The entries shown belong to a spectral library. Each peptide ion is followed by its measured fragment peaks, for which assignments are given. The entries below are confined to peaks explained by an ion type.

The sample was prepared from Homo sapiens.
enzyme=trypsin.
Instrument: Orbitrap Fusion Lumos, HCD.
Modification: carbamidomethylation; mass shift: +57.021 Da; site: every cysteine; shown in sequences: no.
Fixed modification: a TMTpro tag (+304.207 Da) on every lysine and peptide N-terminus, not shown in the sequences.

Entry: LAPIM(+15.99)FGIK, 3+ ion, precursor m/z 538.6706
ion at 120.0808, 143 = immonium F
ion at 183.1490, 40 = internal PI-CO
ion at 205.0968, 12 = internal FG
ion at 211.1438, 19 = internal PI
ion at 267.1159, 57 = internal M(+15.99)F-CO
ion at 295.1108, 57 = internal M(+15.99)F
ion at 305.2142, 36 = cleaved tag
ion at 352.1322, 41 = internal M(+15.99)FG
ion at 358.1791, 120 = internal PIM(+15.99)
ion at 390.3035, 35 = a1
ion at 418.2986, 168 = b1
ion at 451.3201, 516 = y1
ion at 461.3406, 21 = a2
ion at 489.3356, 999 = b2
ion at 517.3372, 33 = parent-CH4SO+++
ion at 564.4041, 158 = y2
ion at 586.3885, 48 = b3
ion at 603.4149, 12 = y3-H2O
ion at 621.4254, 289 = y3
ion at 671.4772, 87 = a4
ion at 699.4722, 479 = b4
ion at 768.4935, 221 = y4
ion at 782.5089, 31 = b5-CH4SO
ion at 846.5071, 115 = b5
ion at 851.5302, 25 = y5-CH4SO
ion at 915.5281, 22 = y5
ion at 1050.5967, 22 = b7
Estimated confidence: near certain

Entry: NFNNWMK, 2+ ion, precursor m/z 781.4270
ion at 159.0912, 70 = immonium W
ion at 305.2137, 324 = cleaved tag
ion at 376.1606, 32 = internal FNN
ion at 391.2618, 86 = a1
ion at 415.1721, 34 = internal NNW
ion at 419.2570, 700 = b1
ion at 451.3195, 999 = y1
ion at 538.3300, 230 = a2
ion at 562.2415, 35 = internal FNNW
ion at 566.3253, 291 = b2
ion at 582.3599, 749 = y2
ion at 652.3729, 61 = a3
ion at 680.3680, 445 = b3
ion at 750.4249, 40 = y3-H2O
ion at 751.4099, 42 = y3-NH3
ion at 766.4165, 157 = a4
ion at 768.4389, 492 = y3
ion at 772.4206, 71 = parent-H2O++
ion at 772.9124, 617 = parent-NH3++
ion at 777.3847, 68 = b4-NH3
ion at 794.4109, 931 = b4
ion at 865.4562, 38 = y4-NH3
ion at 882.4818, 402 = y4
ion at 952.4953, 424 = a5
ion at 963.4635, 114 = b5-NH3
ion at 979.4965, 61 = y5-NH3
ion at 980.4903, 804 = b5
ion at 996.5248, 287 = y5
ion at 1083.5359, 97 = a6
ion at 1094.5044, 74 = b6-NH3
ion at 1111.5299, 571 = b6
ion at 1126.5682, 34 = y6-NH3
ion at 1143.5929, 289 = y6
Estimated confidence: near certain

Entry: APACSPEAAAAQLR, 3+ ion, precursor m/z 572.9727
ion at 115.0866, 16 = internal AA-CO
ion at 141.1022, 14 = internal PA-CO
ion at 143.0814, 15 = internal AA
ion at 157.0972, 33 = internal SP-CO
ion at 158.0922, 24 = y1-NH3
ion at 169.0971, 17 = internal PA
ion at 175.1188, 115 = y1
ion at 185.0919, 36 = internal SP
ion at 199.1075, 227 = internal PE-CO
ion at 200.1027, 14 = internal AQ
ion at 227.1023, 296 = internal PE
ion at 271.1397, 15 = internal AAQ
ion at 271.1762, 33 = y2-NH3
ion at 288.2028, 42 = y2
ion at 296.1238, 19 = internal SPE-H2O
ion at 298.1395, 161 = internal PEA
ion at 305.2143, 35 = cleaved tag
ion at 314.1346, 66 = internal SPE
ion at 329.1276, 26 = internal PAC
ion at 342.1772, 14 = internal AAAQ
ion at 348.2569, 55 = a1
ion at 369.1767, 53 = internal PEAA
ion at 376.2516, 999 = b1
ion at 385.1715, 25 = internal SPEA
ion at 399.2345, 15 = y3-NH3
ion at 416.1598, 17 = internal PACS
ion at 416.2614, 57 = y3
ion at 440.2132, 19 = internal PEAAA
ion at 454.7457, 68 = y9-H2O++
ion at 463.7561, 160 = y9++
ion at 470.2713, 14 = y4-NH3
ion at 473.3050, 32 = b2
ion at 487.2984, 195 = y4
ion at 516.3467, 93 = a3
ion at 544.3416, 649 = b3
ion at 558.3354, 390 = y5
ion at 629.3725, 488 = y6
ion at 676.3774, 85 = a4
ion at 700.4088, 776 = y7
ion at 704.3719, 276 = b4
ion at 763.4089, 92 = a5
ion at 773.3934, 150 = b5-H2O
ion at 791.4037, 363 = b5
ion at 811.4407, 98 = y8-H2O
ion at 829.4516, 420 = y8
ion at 908.4915, 28 = y9-H2O
ion at 909.4808, 31 = y9-NH3
ion at 926.5041, 844 = y9
ion at 1013.5361, 162 = y10
ion at 1017.5005, 14 = b7
ion at 1173.5630, 16 = y11
Estimated confidence: near certain

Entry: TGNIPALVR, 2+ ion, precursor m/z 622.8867
ion at 158.0924, 84 = y1-NH3
ion at 175.1188, 961 = y1
ion at 257.1605, 136 = y2-NH3
ion at 274.1870, 75 = y2
ion at 282.1810, 185 = internal IPA
ion at 305.2143, 129 = cleaved tag
ion at 370.2448, 104 = y3-NH3
ion at 378.2673, 58 = a1
ion at 381.2494, 126 = internal PALV
ion at 387.2706, 60 = y3
ion at 406.2621, 165 = b1
ion at 463.2840, 58 = b2
ion at 538.3345, 342 = y5-NH3
ion at 549.3311, 36 = a3
ion at 555.3604, 423 = y5
ion at 577.3266, 685 = b3
ion at 613.8804, 109 = parent-H2O++
ion at 614.3726, 106 = parent-NH3++
ion at 662.4156, 238 = a4
ion at 668.4445, 170 = y6
ion at 690.4105, 999 = b4
ion at 765.4599, 57 = y7-NH3
ion at 782.4875, 67 = y7
ion at 830.5054, 52 = a6
ion at 839.5081, 354 = y8
ion at 858.4996, 578 = b6
ion at 943.5883, 54 = a7
ion at 971.5823, 310 = b7
Estimated confidence: near certain